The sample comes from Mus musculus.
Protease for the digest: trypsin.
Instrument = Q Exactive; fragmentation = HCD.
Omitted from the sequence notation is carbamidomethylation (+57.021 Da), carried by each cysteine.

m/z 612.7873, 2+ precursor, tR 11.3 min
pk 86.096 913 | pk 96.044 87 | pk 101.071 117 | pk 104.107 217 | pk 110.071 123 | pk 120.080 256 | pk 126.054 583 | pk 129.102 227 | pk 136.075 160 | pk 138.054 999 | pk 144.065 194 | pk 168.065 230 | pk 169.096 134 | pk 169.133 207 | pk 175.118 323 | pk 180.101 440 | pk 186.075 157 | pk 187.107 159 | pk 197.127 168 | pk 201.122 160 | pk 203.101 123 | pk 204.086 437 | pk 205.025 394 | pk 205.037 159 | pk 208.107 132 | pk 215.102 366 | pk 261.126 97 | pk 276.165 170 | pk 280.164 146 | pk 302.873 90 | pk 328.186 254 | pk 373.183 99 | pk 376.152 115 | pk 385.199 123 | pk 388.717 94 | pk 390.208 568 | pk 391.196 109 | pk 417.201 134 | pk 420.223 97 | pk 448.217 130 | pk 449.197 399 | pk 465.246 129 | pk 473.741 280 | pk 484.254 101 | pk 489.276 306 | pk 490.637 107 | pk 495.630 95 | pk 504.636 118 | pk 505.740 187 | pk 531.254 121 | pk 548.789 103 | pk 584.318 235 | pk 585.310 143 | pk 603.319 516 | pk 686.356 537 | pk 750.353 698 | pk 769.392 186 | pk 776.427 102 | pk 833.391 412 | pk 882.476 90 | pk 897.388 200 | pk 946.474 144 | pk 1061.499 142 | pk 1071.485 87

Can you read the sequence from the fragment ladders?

Since the precursor at m/z 612.7873 has charge 2+, its neutral mass is 1223.560 Da.

Starting from water plus a proton (19.018), the y series reads from the C-terminus:
y1 175.118: +156.100 = R
y2 276.165: +101.047 = T
y3 390.208: +114.043 = N
y4 489.276: +99.068 = V
y5 603.319: +114.043 = N
y6 750.353: +147.034 = M(+15.99)
y7 897.388: +147.035 = M(+15.99)
Delta (MH+ - last y): 327.18 = a gap that this step does not resolve

b ions: N-terminus first, starting mass one proton (1.007):
b2 215.102: +214.095 = a gap that may be D + V (this step gives no order)
b3 328.186: +113.084 = L/I

Sequence with mass gaps: <gap 214.095>LM(ox)M(ox)NVNTR. Leu and Ile weigh the same, so both are written L.

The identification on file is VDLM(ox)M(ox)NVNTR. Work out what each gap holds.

- VD: calculated 214.095, observed 214.095
Calculated mass 1223.564 Da; observed 1223.560 Da.

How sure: secure
Peaks accounted for: 86.096 (imm L/I) | 175.118 (y1) | 187.107 (a2) | 215.102 (b2) | 276.165 (y2) | 328.186 (b3) | 373.183 (y3-17) | 376.152 (int DLM(ox)) | 390.208 (y3) | 417.201 (y7-64^2) | 449.197 (y7^2) | 473.741 (y8-64^2) | 489.276 (y4) | 505.740 (y8^2) | 585.310 (y5-18) | 603.319 (y5) | 686.356 (y6-64) | 750.353 (y6) | 833.391 (y7-64) | 897.388 (y7) | 946.474 (y8-64) | 1061.499 (y9-64)